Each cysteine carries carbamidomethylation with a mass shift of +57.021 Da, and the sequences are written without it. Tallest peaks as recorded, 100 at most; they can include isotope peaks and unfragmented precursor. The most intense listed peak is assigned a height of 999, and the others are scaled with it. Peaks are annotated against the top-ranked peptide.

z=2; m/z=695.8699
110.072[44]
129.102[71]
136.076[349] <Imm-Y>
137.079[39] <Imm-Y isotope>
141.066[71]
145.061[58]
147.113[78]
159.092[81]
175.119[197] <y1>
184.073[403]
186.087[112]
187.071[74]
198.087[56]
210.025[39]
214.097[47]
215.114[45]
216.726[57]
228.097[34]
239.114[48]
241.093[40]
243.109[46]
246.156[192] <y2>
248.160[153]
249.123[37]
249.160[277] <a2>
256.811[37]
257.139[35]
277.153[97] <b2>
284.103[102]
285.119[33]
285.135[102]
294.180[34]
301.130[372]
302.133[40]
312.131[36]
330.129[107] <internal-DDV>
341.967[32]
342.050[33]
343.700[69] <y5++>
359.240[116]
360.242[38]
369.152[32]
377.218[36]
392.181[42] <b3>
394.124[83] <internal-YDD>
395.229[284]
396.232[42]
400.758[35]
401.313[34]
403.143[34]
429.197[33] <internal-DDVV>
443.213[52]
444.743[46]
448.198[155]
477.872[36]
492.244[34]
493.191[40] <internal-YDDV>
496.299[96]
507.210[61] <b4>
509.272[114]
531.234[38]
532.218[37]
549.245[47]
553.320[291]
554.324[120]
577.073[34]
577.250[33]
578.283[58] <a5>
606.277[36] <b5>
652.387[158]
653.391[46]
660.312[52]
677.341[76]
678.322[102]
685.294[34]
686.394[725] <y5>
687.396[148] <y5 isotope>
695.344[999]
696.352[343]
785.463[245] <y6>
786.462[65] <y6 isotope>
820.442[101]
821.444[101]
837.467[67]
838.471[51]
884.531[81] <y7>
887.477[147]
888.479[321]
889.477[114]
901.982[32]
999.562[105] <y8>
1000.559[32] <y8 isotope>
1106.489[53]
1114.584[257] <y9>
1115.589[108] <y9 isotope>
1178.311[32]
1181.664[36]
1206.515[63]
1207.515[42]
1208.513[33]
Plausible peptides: {"LYDDVVPK[GG]TAR": "99%"}
PTMs: a diglycine remnant of ubiquitin on K8
Theoretical neutral mass: 1389.7252 Da
Precursor error: +0.0 ppm
Share of listed intensity explained: 32%
Bond coverage: 7 of 10
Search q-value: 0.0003
Observed mass: 1389.725 Da
Stretches of unproven order: L1-Y2, P7-T9

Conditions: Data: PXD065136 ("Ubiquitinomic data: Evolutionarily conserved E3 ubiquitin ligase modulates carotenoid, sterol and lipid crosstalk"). Derived from Phaffia rhodozyma. Digested with trypsin. Mass spectrometer: Q Exactive HF-X. Fragmentation method: HCD.